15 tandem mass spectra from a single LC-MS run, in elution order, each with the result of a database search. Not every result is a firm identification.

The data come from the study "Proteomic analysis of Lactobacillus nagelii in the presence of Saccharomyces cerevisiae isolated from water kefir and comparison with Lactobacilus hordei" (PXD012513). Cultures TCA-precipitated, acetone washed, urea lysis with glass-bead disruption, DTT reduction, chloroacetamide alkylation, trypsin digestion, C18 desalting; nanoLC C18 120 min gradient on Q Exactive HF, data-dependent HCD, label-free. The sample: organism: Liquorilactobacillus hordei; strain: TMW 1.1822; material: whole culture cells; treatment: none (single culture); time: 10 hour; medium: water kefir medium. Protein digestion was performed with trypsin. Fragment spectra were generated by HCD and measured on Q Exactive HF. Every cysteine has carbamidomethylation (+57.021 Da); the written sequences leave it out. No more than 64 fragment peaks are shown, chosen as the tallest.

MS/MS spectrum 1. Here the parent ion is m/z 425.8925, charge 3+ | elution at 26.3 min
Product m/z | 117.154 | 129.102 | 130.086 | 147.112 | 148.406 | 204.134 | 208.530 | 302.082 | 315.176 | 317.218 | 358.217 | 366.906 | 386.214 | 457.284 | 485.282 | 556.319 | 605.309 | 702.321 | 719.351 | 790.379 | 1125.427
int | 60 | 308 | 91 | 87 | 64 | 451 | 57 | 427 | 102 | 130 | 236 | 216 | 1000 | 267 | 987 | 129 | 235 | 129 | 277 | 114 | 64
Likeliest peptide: RSAAVANCQLGK picked at isotope +1
Probability correct: 0.99
Monoisotopic mass: 1273.6561 Da | Intensity explained: 84% | Cleavages seen: 8 of 11 | Residues whose order the peaks leave open: R1-A3, C8-Q9
Fragment assignments:
m/z 147.112: y1
m/z 204.134: y2
m/z 317.218: y3
m/z 605.309: y5
m/z 719.351: y6
m/z 790.379: y7
m/z 315.176: b3
m/z 386.214: b4
m/z 485.282: b5
m/z 556.319: b6
m/z 129.102: y1-H2O
m/z 130.086: y1-NH3
m/z 702.321: y6-NH3
m/z 358.217: a4
m/z 457.284: a5

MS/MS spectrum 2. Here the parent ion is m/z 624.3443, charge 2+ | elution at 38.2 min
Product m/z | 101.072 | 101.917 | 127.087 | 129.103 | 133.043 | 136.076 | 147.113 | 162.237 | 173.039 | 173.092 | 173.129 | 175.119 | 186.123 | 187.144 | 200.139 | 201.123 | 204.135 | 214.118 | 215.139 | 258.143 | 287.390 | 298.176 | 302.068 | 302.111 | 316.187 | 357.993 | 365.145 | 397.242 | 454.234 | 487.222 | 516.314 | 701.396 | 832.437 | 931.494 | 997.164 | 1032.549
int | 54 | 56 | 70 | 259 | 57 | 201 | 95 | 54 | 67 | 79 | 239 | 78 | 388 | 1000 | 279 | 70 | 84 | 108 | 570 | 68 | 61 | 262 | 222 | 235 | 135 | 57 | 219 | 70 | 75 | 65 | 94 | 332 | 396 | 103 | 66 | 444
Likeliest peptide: TITVMANPSGKK picked at isotope +1
Probability correct: 0.99
Monoisotopic mass: 1245.6751 Da | Intensity explained: 66% | Cleavages seen: 6 of 11 | Residues whose order the peaks leave open: T1-I2, A6-N7, P8-K11
Fragment assignments:
m/z 147.113: y1
m/z 516.314: y5
m/z 701.396: y7
m/z 832.437: y8
m/z 931.494: y9
m/z 1032.549: y10
m/z 215.139: b2
m/z 316.187: b3
m/z 129.103: y1-H2O
m/z 298.176: b3-H2O
m/z 397.242: b4-H2O
m/z 187.144: a2
m/z 173.129: int TV-CO
m/z 186.123: int GK
m/z 201.123: int TV

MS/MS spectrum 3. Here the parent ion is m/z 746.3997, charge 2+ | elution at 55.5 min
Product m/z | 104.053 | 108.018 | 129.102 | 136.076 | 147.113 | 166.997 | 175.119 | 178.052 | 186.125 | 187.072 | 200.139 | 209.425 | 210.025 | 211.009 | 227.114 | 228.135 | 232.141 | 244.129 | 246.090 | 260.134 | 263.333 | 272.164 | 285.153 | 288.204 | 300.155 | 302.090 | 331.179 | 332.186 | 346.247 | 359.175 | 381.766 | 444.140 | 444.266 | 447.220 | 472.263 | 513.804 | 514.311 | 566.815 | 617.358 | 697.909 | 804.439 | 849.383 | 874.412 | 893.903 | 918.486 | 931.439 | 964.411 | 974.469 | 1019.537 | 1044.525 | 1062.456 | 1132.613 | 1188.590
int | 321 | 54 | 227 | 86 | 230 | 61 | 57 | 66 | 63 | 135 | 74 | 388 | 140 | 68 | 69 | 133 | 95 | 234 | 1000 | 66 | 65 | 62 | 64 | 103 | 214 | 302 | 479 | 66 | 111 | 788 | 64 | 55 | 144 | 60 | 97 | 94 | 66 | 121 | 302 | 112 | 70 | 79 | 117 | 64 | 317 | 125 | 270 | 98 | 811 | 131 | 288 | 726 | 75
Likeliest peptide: GGMILTNDETLAKK picked at isotope +1
Probability correct: 0.99
Monoisotopic mass: 1489.7810 Da | Intensity explained: 55% | Cleavages seen: 7 of 13 | Residues whose order the peaks leave open: G1-M3, D8-L11, A12-K13
Fragment assignments:
m/z 147.113: y1
m/z 346.247: y3
m/z 804.439: y7
m/z 918.486: y8
m/z 1019.537: y9
m/z 1132.613: y10
m/z 566.815: y10^2
m/z 246.090: b3
m/z 359.175: b4
m/z 472.263: b5
m/z 129.102: y1-H2O
m/z 331.179: a4
m/z 444.266: a5
m/z 200.139: int AK
m/z 104.053: imm. M

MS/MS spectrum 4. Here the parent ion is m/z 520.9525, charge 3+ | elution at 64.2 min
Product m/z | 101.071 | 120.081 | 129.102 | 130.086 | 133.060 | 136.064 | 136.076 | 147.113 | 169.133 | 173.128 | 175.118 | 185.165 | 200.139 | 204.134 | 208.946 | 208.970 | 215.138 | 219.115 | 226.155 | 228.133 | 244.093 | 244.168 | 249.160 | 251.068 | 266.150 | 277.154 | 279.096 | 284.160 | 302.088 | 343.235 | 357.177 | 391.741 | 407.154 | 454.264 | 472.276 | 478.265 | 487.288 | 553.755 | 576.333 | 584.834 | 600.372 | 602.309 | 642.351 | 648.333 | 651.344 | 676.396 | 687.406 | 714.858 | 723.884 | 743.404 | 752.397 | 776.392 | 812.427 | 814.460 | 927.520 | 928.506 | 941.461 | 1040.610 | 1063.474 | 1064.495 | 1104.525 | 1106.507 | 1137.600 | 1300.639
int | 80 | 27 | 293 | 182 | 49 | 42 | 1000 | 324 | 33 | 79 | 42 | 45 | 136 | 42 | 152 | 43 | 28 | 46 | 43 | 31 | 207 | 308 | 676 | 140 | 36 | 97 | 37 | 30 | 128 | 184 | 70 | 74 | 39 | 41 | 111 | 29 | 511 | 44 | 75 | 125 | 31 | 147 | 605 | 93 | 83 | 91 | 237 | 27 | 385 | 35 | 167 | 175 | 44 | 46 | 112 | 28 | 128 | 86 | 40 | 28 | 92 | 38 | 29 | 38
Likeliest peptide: LYDQLALRDEPVK picked at isotope +1
Probability correct: 0.98
Monoisotopic mass: 1558.8355 Da | Intensity explained: 55% | Cleavages seen: 9 of 12 | Residues whose order the peaks leave open: A6-L7, R8-D9, P11-V12
Fragment assignments:
m/z 147.113: y1
m/z 343.235: y3
m/z 472.276: y4
m/z 743.404: y6
m/z 927.520: y8
m/z 1040.610: y9
m/z 584.834: y10^2
m/z 642.351: y11^2
m/z 723.884: y12^2
m/z 277.154: b2
m/z 129.102: y1-H2O
m/z 130.086: y1-NH3
m/z 454.264: y4-H2O
m/z 249.160: a2
m/z 244.093: int DQ
m/z 279.096: int YD
m/z 357.177: int DQL
m/z 407.154: int YDQ
m/z 101.071: imm. Q
m/z 136.076: imm. Y

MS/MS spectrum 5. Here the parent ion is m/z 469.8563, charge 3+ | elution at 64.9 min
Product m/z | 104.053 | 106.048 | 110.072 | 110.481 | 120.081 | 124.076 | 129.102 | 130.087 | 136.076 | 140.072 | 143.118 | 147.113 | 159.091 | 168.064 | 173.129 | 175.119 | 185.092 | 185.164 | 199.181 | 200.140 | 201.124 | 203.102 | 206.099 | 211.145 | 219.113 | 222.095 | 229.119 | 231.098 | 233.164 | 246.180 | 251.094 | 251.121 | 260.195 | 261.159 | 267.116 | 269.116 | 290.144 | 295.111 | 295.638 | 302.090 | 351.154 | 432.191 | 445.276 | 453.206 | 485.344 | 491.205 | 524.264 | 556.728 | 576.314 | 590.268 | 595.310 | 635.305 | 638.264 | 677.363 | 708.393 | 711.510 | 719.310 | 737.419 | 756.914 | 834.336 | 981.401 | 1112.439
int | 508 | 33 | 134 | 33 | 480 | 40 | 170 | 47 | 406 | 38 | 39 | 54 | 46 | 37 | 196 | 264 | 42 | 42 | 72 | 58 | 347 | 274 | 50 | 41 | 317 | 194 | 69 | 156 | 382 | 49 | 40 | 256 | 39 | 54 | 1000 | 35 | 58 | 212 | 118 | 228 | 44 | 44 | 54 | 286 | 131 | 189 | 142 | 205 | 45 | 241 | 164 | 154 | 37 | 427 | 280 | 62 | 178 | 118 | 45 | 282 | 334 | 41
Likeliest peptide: MYMFDEHYDR picked at isotope +1
Probability correct: 0.99
Monoisotopic mass: 1405.5431 Da | Intensity explained: 49% | Cleavages seen: 9 of 9 | Residues whose order the peaks leave open: none
Fragment assignments:
m/z 175.119: y1
m/z 290.144: y2
m/z 453.206: y3
m/z 590.268: y4
m/z 295.638: y4^2
m/z 719.310: y5
m/z 834.336: y6
m/z 981.401: y7
m/z 491.205: y7^2
m/z 1112.439: y8
m/z 556.728: y8^2
m/z 638.264: y9^2
m/z 295.111: b2
m/z 351.154: y5-H2O^2
m/z 267.116: a2
m/z 104.053: imm. M
m/z 110.072: imm. H
m/z 120.081: imm. F
m/z 136.076: imm. Y

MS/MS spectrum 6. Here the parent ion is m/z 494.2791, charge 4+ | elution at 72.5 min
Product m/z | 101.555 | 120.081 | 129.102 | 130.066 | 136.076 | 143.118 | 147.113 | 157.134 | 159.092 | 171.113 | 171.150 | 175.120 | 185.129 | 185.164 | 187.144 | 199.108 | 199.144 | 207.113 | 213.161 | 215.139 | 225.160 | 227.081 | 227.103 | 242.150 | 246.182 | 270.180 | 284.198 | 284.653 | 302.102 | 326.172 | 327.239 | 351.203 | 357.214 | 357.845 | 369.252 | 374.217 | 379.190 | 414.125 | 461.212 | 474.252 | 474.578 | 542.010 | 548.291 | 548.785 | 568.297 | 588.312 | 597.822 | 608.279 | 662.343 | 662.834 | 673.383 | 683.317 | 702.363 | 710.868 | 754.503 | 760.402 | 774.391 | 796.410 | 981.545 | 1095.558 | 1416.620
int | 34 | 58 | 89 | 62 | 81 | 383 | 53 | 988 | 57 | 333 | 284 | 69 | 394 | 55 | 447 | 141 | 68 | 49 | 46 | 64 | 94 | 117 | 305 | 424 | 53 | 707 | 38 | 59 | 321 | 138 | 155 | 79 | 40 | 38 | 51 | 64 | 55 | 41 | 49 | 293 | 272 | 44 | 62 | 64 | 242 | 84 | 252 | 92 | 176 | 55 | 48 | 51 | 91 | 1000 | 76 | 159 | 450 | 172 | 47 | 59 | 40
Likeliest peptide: ALGLVVPEVNGKLDGHAQR picked at isotope +1
Probability correct: 0.99
Monoisotopic mass: 1972.0854 Da | Intensity explained: 69% | Cleavages seen: 12 of 18 | Residues whose order the peaks leave open: A1-L2, L4-V5, N10-K12, G15-H16, A17-Q18
Fragment assignments:
m/z 175.120: y1
m/z 374.217: y3
m/z 568.297: y5
m/z 284.653: y5^2
m/z 683.317: y6
m/z 796.410: y7
m/z 1095.558: y10
m/z 548.291: y10^2
m/z 597.822: y11^2
m/z 662.343: y12^2
m/z 710.868: y13^2
m/z 474.252: y13^3
m/z 760.402: y14^2
m/z 185.129: b2
m/z 242.150: b3
m/z 702.363: y13-NH3^2
m/z 157.134: a2
m/z 143.118: int LG-CO
m/z 171.113: int LG
m/z 171.150: int VV-CO
m/z 185.164: int LV-CO
m/z 199.108: int PE-CO
m/z 199.144: int VV
m/z 213.161: int LV
m/z 227.103: int PE
m/z 270.180: int GLV
m/z 284.198: int LGL
m/z 326.172: int VPE
m/z 357.214: int KLD
m/z 369.252: int GLVV

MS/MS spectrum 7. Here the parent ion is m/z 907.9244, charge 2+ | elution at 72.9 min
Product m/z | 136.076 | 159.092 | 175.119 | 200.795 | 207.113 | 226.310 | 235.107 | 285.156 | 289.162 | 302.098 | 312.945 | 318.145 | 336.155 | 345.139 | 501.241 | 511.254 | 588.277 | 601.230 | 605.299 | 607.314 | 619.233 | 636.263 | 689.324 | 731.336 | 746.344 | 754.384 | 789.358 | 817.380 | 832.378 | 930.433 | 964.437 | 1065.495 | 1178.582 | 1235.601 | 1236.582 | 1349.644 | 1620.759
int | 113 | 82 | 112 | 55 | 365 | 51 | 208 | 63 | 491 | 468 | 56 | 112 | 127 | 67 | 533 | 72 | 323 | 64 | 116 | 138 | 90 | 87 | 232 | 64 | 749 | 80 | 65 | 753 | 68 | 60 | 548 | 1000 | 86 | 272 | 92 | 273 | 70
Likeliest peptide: SFTENGLTFAGTSPDNR picked at isotope +1
Probability correct: 0.99
Monoisotopic mass: 1812.8279 Da | Intensity explained: 74% | Cleavages seen: 13 of 16 | Residues whose order the peaks leave open: S1-F2, T8-F9, P14-D15
Fragment assignments:
m/z 175.119: y1
m/z 289.162: y2
m/z 501.241: y4
m/z 588.277: y5
m/z 689.324: y6
m/z 746.344: y7
m/z 817.380: y8
m/z 1065.495: y10
m/z 1178.582: y11
m/z 1235.601: y12
m/z 1349.644: y13
m/z 235.107: b2
m/z 336.155: b3
m/z 636.263: b6
m/z 318.145: b3-H2O
m/z 619.233: b6-NH3
m/z 731.336: b7-H2O
m/z 832.378: b8-H2O
m/z 207.113: a2
m/z 285.156: int NGL
m/z 345.139: int TEN

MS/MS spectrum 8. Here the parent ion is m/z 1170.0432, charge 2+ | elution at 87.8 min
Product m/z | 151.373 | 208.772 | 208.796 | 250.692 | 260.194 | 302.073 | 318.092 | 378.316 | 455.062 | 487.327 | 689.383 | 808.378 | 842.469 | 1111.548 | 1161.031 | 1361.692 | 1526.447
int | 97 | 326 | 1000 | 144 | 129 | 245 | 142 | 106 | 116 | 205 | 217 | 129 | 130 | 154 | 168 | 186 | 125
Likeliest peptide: ADNEQANSFHLYCVSDNLLK picked at isotope +1
Probability correct: 0.90
Monoisotopic mass: 2337.0696 Da | Intensity explained: 29% | Cleavages seen: 5 of 19 | Residues whose order the peaks leave open: A1-F9, H10-L11, Y12-V14, S15-D16, N17-L18, L19-K20
Fragment assignments:
m/z 260.194: y2
m/z 487.327: y4
m/z 689.383: y6
m/z 1111.548: y9
m/z 1361.692: y11
m/z 1161.031: precursor-NH3^2

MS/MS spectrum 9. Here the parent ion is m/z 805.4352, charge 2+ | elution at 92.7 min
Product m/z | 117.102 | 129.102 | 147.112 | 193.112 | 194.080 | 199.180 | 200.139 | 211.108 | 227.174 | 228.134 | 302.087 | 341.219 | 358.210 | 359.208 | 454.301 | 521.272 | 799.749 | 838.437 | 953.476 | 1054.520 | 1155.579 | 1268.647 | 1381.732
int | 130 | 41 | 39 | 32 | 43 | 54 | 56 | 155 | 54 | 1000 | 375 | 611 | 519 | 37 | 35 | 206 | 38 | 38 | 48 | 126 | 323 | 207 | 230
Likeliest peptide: VQLITTDGFLYPNK picked at isotope +1
Probability correct: 0.99
Monoisotopic mass: 1607.8559 Da | Intensity explained: 85% | Cleavages seen: 9 of 13 | Residues whose order the peaks leave open: V1-Q2, G8-L10, P12-N13
Fragment assignments:
m/z 147.112: y1
m/z 358.210: y3
m/z 521.272: y4
m/z 838.437: y7
m/z 953.476: y8
m/z 1054.520: y9
m/z 1155.579: y10
m/z 1268.647: y11
m/z 1381.732: y12
m/z 228.134: b2
m/z 341.219: b3
m/z 454.301: b4
m/z 129.102: y1-H2O
m/z 211.108: b2-NH3
m/z 200.139: a2
m/z 199.180: int LI-CO
m/z 227.174: int LI

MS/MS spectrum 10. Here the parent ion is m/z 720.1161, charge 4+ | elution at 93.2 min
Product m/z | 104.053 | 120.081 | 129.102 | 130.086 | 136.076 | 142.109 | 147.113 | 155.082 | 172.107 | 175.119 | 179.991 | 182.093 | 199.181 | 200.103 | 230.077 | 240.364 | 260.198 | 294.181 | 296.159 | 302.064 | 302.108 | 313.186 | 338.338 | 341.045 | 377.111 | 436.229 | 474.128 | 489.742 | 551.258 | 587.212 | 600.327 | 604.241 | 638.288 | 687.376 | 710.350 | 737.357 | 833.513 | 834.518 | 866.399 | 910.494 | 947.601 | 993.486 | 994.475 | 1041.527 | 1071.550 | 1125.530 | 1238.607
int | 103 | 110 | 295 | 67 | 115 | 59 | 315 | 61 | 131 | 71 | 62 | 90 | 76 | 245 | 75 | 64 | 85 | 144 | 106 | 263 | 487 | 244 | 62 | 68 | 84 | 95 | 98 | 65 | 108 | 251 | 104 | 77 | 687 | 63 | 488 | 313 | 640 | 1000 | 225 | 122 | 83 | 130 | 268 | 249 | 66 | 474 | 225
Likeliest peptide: VNIKPATDAMVESIKENGLEVSDFNR picked at isotope +1
Probability correct: 0.70
Could also be: VNIKPATDAMVESIKEN[+0.9840]GLEVSDFNR - 0.20
Deamidation and a 13C precursor both add about 1 Da.
Fragment assignments under the best match:
m/z 175.119: y1
m/z 436.229: y3
m/z 551.258: y4
m/z 638.288: y5
m/z 737.357: y6
m/z 866.399: y7
m/z 910.494: b9
m/z 1041.527: b10
m/z 104.053: imm. M
m/z 120.081: imm. F

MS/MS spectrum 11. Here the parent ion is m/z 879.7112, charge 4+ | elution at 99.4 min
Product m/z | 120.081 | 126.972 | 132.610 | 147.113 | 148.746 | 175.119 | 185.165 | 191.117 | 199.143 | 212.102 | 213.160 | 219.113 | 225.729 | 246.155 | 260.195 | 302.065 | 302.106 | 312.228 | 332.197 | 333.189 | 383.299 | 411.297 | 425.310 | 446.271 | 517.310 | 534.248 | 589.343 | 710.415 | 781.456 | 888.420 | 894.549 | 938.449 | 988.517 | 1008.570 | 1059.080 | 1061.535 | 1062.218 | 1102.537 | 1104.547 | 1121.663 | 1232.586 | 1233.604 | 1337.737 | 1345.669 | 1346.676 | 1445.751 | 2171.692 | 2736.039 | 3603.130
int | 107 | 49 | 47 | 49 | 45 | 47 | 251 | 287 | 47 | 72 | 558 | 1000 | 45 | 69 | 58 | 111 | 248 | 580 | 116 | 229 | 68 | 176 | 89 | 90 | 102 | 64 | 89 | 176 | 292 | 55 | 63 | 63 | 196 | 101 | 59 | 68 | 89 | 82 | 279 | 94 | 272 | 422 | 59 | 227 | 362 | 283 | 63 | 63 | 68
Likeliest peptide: FALPNSEIM[+15.9949]IHQPLGGAQGQATDINIAAEHILK picked at isotope +2
Probability correct: 0.85
Could also be: another sequence or form - 0.15
Monoisotopic mass: 3512.8086 Da | Intensity explained: 31% | Cleavages seen: 11 of 32 | Residues whose order the peaks leave open: F1-A2, P4-Q12, P13-A21, T22-D23, A28-I31
Fragment assignments:
m/z 147.113: y1
m/z 260.195: y2
m/z 710.415: y6
m/z 781.456: y7
m/z 894.549: y8
m/z 1008.570: y9
m/z 1121.663: y10
m/z 1337.737: y12
m/z 1059.080: y21^2
m/z 1061.535: y30^3
m/z 219.113: b2
m/z 332.197: b3
m/z 191.117: a2
m/z 120.081: imm. F

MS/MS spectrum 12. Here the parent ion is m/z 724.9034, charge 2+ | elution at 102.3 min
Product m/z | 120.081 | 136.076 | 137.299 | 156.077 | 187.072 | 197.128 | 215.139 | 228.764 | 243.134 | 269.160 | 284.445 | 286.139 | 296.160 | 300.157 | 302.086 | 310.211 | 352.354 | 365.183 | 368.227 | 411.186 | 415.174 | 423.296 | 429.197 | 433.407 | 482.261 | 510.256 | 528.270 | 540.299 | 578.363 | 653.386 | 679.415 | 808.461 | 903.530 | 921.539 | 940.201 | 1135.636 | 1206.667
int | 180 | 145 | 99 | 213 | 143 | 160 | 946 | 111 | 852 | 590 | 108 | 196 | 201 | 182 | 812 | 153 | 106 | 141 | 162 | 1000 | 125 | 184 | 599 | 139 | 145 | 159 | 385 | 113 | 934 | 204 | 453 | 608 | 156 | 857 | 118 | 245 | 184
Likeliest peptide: ELADVIETPLVLH
Probability correct: 0.99
Monoisotopic mass: 1447.7922 Da | Intensity explained: 78% | Cleavages seen: 10 of 12 | Residues whose order the peaks leave open: E1-L2, P9-L10
Fragment assignments:
m/z 156.077: y1
m/z 269.160: y2
m/z 368.227: y3
m/z 578.363: y5
m/z 679.415: y6
m/z 808.461: y7
m/z 921.539: y8
m/z 1135.636: y10
m/z 1206.667: y11
m/z 243.134: b2
m/z 429.197: b4
m/z 528.270: b5
m/z 903.530: y8-H2O
m/z 296.160: b3-H2O
m/z 411.186: b4-H2O
m/z 510.256: b5-H2O
m/z 215.139: a2
m/z 187.072: int AD
m/z 286.139: int ADV
m/z 300.157: int LAD
m/z 310.211: int PLV
m/z 423.296: int PLVL

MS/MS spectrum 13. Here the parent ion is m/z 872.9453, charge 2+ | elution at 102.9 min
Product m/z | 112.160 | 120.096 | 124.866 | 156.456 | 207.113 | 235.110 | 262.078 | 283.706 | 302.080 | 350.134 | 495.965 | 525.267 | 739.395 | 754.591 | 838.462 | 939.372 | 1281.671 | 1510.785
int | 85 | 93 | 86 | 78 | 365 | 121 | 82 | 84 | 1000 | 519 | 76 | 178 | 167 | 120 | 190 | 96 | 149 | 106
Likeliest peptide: SFDLTENVVTLGSFSK picked at isotope +1
Probability correct: 0.90
Monoisotopic mass: 1742.8727 Da | Intensity explained: 47% | Cleavages seen: 6 of 15 | Residues whose order the peaks leave open: S1-F2, T5-V8, T10-L11, G12-K16
Fragment assignments:
m/z 525.267: y5
m/z 739.395: y7
m/z 838.462: y8
m/z 1281.671: y12
m/z 235.110: b2
m/z 350.134: b3
m/z 207.113: a2

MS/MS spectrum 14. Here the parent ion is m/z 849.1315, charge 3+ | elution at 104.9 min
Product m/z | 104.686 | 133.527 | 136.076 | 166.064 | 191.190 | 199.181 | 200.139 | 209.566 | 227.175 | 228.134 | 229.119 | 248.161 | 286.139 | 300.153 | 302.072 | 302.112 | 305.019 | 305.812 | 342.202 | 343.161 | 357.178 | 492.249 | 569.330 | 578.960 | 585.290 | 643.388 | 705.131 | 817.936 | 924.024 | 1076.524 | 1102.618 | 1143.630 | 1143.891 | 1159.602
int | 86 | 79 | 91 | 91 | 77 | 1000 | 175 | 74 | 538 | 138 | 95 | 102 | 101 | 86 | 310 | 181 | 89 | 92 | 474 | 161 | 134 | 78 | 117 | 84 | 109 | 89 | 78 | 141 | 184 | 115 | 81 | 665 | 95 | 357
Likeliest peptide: LLDAGVELVTQYVPADKEIELTK picked at isotope +1
Probability correct: 0.90
Monoisotopic mass: 2543.3734 Da | Intensity explained: 66% | Cleavages seen: 6 of 22 | Residues whose order the peaks leave open: A4-V6, E7-V9, T10-V13, P14-L21, T22-K23
Fragment assignments:
m/z 248.161: y2
m/z 1143.630: y10
m/z 817.936: y14^2
m/z 1159.602: y21^2
m/z 227.175: b2
m/z 342.202: b3
m/z 569.330: b6
m/z 199.181: a2
m/z 228.134: int AGV
m/z 229.119: int LD
m/z 286.139: int GVE
m/z 343.161: int DAGV
m/z 357.178: int LDAG
m/z 492.249: int VTQY
m/z 136.076: imm. Y

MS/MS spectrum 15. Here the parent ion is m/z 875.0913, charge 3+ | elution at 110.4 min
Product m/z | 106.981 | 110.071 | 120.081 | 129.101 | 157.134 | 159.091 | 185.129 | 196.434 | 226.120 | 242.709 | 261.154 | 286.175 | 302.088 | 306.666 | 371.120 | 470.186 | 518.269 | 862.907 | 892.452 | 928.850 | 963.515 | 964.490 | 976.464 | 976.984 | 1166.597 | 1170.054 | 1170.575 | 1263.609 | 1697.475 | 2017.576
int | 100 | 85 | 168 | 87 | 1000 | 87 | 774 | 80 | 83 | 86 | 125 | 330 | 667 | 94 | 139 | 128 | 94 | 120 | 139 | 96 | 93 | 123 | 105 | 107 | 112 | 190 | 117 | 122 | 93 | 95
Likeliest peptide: ALTN[+0.9840]GDVDLNAFQHYAFLNAWNK
Probability correct: 0.60
Could also be: ALTNGDVDLN[+0.9840]AFQHYAFLNAWNK - 0.20; another sequence or form - 0.20
Fragment assignments under the best match:
m/z 261.154: y2
m/z 518.269: y4
m/z 892.452: y7
m/z 963.515: y8
m/z 1263.609: y10
m/z 976.464: y16^2
m/z 185.129: b2
m/z 286.175: b3
m/z 129.101: y1-H2O
m/z 157.134: a2
m/z 110.071: imm. H
m/z 120.081: imm. F
m/z 159.091: imm. W